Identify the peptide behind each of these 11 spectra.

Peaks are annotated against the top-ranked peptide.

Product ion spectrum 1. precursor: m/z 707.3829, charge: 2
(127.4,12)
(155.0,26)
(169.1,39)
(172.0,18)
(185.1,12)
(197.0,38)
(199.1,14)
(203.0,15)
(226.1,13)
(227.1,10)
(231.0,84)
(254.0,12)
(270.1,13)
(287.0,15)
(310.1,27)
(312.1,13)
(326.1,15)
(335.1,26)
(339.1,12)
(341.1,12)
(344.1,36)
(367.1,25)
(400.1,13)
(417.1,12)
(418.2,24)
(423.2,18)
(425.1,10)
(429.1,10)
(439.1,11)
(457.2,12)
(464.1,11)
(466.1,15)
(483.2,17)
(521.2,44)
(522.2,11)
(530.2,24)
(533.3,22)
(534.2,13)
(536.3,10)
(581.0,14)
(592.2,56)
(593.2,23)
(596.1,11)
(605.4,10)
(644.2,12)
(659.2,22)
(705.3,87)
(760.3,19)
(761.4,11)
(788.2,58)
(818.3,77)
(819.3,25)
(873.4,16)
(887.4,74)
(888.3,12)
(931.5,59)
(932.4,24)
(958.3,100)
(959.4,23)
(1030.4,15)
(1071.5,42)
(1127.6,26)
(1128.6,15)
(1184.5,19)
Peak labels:
705.3  y7
231.0  y2-NH3
818.3  y8
931.5  y9
592.2  y6
521.2  y5
335.1  y3
1127.6  y11
155.0  b2-NH3
819.3  y8 iso1
367.1  b4-NH3
593.2  y6 iso1
172.0  b2
483.2  b5
466.1  b5-NH3
1128.6  y11 iso1
1030.4  y10
287.0  b3
270.1  b3-NH3
596.1  b6
522.2  y5 iso1
464.1  y4
Possible identities:
1. GNDPVILLAGESTK, very strong, 99%
Mass error: +0.1 ppm | Precursor neutral mass: 1412.751 Da

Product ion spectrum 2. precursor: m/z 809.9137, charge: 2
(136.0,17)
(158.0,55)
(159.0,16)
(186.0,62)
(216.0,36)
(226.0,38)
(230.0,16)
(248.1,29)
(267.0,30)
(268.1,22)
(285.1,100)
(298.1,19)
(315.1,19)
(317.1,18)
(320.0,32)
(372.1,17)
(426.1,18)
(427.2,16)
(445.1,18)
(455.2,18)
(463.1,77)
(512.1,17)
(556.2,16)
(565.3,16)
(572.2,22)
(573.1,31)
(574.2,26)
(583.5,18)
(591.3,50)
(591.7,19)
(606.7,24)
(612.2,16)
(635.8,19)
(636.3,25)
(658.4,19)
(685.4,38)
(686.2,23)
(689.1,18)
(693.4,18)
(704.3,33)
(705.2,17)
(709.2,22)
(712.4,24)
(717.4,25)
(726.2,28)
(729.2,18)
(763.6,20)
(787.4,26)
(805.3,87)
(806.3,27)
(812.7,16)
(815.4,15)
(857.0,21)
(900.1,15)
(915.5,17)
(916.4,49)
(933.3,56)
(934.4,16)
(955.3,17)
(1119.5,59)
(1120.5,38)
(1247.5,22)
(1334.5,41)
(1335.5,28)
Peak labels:
285.1  b3
805.3  y7
463.1  y4
186.0  b2
1119.5  y9
933.3  y8
158.0  a2
591.3  y5
916.4  y8-NH3
1334.5  y11
1120.5  y9 iso1
704.3  y6
267.0  b3-H2O
248.1  y2
1335.5  y11 iso1
806.3  y7 iso1
787.4  y7-H2O
717.4  y12++
686.2  b6
1247.5  y10
445.1  y4-H2O
915.5  b8 or y8-H2O
705.2  y6 iso1
372.1  b4
934.4  y8 iso1
159.0  Imm-W
230.0  y2-H2O
Possible identities:
1. NAVSQWQTLQSQTK, very strong, 99%
Mass error: +1.1 ppm | Precursor neutral mass: 1617.813 Da

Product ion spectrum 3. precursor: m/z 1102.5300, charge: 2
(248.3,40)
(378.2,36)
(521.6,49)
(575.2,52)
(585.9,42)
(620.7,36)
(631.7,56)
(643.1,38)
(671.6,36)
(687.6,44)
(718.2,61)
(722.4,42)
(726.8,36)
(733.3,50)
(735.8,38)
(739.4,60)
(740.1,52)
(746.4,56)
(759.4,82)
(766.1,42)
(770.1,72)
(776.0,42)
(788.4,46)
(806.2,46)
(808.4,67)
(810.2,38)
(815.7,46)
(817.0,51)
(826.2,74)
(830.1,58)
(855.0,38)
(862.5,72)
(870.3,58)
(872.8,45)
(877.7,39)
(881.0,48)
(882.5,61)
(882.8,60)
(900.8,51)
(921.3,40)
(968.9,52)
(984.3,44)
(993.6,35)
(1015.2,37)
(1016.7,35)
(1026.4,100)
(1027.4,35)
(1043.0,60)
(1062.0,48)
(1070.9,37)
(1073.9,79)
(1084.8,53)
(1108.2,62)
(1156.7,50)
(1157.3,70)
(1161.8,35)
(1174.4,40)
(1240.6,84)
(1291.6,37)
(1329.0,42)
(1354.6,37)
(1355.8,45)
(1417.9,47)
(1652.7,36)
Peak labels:
1026.4  b9
1240.6  b11
575.2  b5
1291.6  y12
1027.4  b9 iso1
Possible identities:
1. KDTETSNHLVDM[+15.9949]IVDSAGQK, strong, 85%
Mass error: +1.3 ppm | Precursor neutral mass: 2203.045 Da

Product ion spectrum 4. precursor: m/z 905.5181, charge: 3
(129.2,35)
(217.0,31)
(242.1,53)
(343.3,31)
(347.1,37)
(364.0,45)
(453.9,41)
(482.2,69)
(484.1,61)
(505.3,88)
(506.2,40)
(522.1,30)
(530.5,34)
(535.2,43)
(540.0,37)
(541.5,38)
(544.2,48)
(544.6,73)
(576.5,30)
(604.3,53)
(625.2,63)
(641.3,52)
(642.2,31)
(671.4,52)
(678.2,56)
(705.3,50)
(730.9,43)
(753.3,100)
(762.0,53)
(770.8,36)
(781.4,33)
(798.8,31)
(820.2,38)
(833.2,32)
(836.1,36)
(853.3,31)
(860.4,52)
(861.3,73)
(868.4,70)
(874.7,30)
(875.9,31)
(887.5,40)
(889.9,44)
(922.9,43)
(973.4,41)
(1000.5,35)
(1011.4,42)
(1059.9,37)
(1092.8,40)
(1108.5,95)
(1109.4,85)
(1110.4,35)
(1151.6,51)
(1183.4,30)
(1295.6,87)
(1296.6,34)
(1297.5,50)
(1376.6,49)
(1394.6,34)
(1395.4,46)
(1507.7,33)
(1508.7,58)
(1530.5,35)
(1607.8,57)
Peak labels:
1108.5  y10
505.3  y5
1295.6  b11
868.4  y16++
604.3  y6
1011.4  y9
506.2  y5 iso1
1296.6  b11 iso1
1394.6  b12
1507.7  b13
Possible identities:
1. ELEELIRPISDVIVPIFFVTVGTK, strong, 90%
Mass error: +0.7 ppm | Precursor neutral mass: 2713.532 Da

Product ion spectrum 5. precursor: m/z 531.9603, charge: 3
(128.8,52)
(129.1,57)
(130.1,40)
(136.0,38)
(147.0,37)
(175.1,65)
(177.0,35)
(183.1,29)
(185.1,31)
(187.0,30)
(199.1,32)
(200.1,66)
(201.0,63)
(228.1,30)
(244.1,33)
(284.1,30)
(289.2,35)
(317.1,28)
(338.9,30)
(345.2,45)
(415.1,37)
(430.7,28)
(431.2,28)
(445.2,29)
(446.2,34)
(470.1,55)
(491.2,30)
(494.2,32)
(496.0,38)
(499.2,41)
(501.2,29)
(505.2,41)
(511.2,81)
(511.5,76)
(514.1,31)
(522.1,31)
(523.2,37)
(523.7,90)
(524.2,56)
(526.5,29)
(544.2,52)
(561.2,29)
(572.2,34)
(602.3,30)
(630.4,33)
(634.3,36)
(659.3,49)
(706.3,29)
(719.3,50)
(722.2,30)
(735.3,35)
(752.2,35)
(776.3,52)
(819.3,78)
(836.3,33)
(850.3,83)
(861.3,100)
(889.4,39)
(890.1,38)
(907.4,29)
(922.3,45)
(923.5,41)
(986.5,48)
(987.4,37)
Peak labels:
200.1  y2-H2O
986.5  y10
889.4  y9
987.4  y10 iso1
147.0  y1
289.2  y3
572.2  y6
494.2  y10++
445.2  y9++
Possible identities:
1. SGFTSKPM[+15.9949]GLGLIAAK, strong, 90%
Mass error: -0.3 ppm | Precursor neutral mass: 1592.859 Da

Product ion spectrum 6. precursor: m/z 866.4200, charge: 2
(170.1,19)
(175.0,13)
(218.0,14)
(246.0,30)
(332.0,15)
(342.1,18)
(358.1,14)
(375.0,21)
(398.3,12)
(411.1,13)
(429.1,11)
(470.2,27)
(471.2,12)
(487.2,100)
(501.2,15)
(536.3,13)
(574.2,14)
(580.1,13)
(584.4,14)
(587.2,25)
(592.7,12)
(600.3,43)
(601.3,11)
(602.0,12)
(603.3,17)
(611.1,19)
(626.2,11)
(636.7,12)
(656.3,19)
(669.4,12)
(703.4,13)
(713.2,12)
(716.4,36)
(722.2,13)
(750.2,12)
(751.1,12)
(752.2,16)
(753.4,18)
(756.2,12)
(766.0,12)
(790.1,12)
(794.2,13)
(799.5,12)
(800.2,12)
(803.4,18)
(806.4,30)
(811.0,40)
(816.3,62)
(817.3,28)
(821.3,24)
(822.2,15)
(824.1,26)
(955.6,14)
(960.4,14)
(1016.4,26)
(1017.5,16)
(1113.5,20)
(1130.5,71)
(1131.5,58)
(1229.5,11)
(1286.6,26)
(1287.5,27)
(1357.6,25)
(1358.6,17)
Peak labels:
487.2  y4
1130.5  y10
816.3  y7
1131.5  y10 iso1
600.3  y5
246.0  b2
817.3  y7 iso1
470.2  y4-NH3
1286.6  y12
1016.4  y9
1357.6  y13
375.0  b3
1113.5  y10-NH3
803.4  b8
1358.6  y13 iso1
1017.5  y9 iso1
358.1  b3-NH3
218.0  a2
574.2  a6
175.0  y1
602.0  b6
1229.5  y11
601.3  y5 iso1
429.1  b4-NH3
Possible identities:
1. NMEAGVNSISEIPSQR, very strong, 99%
Mass error: -0.2 ppm | Precursor neutral mass: 1730.825 Da

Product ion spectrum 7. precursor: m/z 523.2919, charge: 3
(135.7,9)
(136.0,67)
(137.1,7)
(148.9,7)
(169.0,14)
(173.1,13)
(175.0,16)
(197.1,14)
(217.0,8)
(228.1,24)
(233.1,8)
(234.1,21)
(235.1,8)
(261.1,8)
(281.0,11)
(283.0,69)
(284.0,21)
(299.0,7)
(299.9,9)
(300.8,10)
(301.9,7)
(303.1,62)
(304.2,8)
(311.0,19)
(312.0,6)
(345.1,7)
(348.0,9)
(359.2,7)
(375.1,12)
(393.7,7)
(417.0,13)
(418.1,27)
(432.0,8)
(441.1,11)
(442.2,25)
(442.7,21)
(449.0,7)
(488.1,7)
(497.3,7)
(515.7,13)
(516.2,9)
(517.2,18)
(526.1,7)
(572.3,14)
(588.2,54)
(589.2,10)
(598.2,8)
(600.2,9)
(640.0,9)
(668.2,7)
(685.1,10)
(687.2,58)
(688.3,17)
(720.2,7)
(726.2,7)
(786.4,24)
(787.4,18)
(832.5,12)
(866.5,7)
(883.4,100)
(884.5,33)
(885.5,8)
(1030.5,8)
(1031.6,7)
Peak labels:
883.4  y8
283.0  a2
136.0  Imm-Y
303.1  y2
687.2  y6
588.2  y5
884.5  y8 iso1
418.1  y3
442.2  y8++
786.4  y7
311.0  b2
517.2  y4
688.3  y6 iso1
175.0  y1
515.7  y9++
441.1  b7++
685.1  b5
589.2  y5 iso1
1030.5  y9
526.1  b9++
393.7  y7++
668.2  b5-NH3
Possible identities:
1. YFLNFPVVAVDKR, very strong, 99%
Mass error: -1.3 ppm | Precursor neutral mass: 1566.854 Da

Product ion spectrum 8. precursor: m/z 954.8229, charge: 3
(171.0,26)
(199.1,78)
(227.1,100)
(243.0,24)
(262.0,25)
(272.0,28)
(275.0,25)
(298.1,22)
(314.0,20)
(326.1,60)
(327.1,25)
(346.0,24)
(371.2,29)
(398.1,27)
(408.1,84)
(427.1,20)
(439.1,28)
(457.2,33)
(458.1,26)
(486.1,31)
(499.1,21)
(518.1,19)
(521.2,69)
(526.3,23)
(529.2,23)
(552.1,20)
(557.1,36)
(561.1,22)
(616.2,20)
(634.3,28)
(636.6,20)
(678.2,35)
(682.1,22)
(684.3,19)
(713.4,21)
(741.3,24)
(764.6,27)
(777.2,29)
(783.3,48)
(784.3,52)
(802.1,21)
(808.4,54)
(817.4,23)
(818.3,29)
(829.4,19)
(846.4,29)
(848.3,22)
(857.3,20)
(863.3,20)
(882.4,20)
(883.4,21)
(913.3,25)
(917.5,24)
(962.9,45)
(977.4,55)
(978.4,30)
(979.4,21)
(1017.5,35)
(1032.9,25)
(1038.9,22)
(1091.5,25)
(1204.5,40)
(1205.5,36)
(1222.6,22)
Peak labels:
227.1  b2
408.1  y3
199.1  a2
521.2  y4
326.1  b3
977.4  y8
783.3  b8
1204.5  y10
1205.5  y10 iso1
978.4  y8 iso1
634.3  y5
243.0  y2-H2O
526.3  b5
882.4  b9
863.3  y7
684.3  a7
Possible identities:
1. IIVAEADAVNFAC[+57.0215]NAVNINQTIIM[+15.9949]NK, strong, 90%
Mass error: +1.9 ppm | Precursor neutral mass: 2861.447 Da

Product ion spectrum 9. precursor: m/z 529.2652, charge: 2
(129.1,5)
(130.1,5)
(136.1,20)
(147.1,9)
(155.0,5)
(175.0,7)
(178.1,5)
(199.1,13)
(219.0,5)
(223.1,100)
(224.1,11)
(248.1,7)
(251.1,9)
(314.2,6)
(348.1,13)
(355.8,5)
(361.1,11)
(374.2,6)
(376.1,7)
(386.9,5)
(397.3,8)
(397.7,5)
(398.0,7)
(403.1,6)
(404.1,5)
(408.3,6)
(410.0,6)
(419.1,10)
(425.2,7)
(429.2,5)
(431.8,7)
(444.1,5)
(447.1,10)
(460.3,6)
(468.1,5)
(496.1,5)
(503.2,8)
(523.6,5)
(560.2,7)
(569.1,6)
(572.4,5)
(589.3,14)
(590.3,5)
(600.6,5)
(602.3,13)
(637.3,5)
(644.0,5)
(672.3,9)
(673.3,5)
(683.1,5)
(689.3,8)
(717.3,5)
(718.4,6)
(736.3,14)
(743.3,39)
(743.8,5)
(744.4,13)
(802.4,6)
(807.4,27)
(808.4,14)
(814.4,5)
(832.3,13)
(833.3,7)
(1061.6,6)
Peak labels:
223.1  a2
807.4  y7
136.1  Imm-Y
736.3  y6
589.3  y5
808.4  y7 iso1
361.1  y3
147.1  y1
251.1  b2
248.1  y2
460.3  y4
718.4  y6-H2O
590.3  y5 iso1
129.1  y1-H2O
572.4  y5-NH3
Possible identities:
1. SYAM[+15.9949]EVLTK, very strong, 99%
Mass error: -0.3 ppm | Precursor neutral mass: 1056.516 Da

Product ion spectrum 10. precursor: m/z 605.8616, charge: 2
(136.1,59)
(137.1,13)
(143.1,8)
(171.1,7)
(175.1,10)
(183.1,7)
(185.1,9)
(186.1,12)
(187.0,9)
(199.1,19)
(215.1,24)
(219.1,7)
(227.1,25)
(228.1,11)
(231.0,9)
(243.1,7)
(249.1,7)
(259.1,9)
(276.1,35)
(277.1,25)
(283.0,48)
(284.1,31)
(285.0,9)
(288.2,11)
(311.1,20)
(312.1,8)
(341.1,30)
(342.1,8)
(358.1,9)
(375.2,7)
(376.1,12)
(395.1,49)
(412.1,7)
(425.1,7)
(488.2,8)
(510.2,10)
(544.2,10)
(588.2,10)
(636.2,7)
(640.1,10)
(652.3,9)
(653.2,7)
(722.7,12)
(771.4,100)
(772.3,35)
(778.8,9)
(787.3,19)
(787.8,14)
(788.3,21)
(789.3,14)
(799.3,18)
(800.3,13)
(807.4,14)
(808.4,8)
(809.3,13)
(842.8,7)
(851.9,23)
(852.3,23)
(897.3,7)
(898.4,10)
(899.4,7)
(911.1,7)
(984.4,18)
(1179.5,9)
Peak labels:
771.4  y7
276.1  y2
772.3  y7 iso1
341.1  b3
227.1  b2
199.1  a2
984.4  y9
175.1  y1
544.2  y5-NH3
259.1  y2-NH3
412.1  a4
Possible identities:
1. ILNVPILGDTR, very strong, 99%
Mass error: +0.4 ppm | Precursor neutral mass: 1209.709 Da

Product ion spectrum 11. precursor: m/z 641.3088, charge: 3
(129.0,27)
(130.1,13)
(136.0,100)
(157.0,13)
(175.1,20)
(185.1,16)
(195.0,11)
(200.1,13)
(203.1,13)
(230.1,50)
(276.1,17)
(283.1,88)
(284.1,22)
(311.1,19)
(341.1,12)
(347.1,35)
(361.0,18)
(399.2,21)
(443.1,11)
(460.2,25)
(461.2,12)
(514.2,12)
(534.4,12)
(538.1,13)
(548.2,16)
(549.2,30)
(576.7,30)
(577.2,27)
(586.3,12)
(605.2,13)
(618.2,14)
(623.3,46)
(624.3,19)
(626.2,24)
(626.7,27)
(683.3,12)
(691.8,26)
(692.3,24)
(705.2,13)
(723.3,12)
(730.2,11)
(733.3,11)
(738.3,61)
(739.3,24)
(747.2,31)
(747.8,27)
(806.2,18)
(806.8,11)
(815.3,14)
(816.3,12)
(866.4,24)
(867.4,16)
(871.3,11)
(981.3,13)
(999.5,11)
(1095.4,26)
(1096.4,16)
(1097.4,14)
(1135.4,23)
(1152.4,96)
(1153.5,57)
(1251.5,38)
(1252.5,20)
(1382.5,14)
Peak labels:
136.0  Imm-Y
1152.4  y10
283.1  a2
738.3  y6
1153.5  y10 iso1
623.3  y5
1251.5  y11
347.1  y3
576.7  y10++
626.7  y11++
691.8  y12++
1095.4  y9
460.2  y4
739.3  y6 iso1
866.4  y7
1135.4  y10-NH3
175.1  y1
1252.5  y11 iso1
311.1  b2
624.3  y5 iso1
806.2  y14++
276.1  y2
867.4  y7 iso1
548.2  y9++
1096.4  y9 iso1
1382.5  y12
538.1  y14+++
981.3  y8
605.2  y5-H2O
157.0  y1-H2O
Possible identities:
1. YFTQMVGNDKDYLATR, very strong, 99%
Mass error: +0.3 ppm | Precursor neutral mass: 1920.905 Da

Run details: The sample was prepared from Trichodesmium erythraeum IMS101. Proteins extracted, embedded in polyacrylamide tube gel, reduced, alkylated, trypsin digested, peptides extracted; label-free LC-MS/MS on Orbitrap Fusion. Recorded for this sample: strain: IMS101. Peptides were generated by digestion with trypsin. Measurements were performed with Orbitrap Fusion as the instrument. MS2 resolution: low (0.5 m/z tolerance).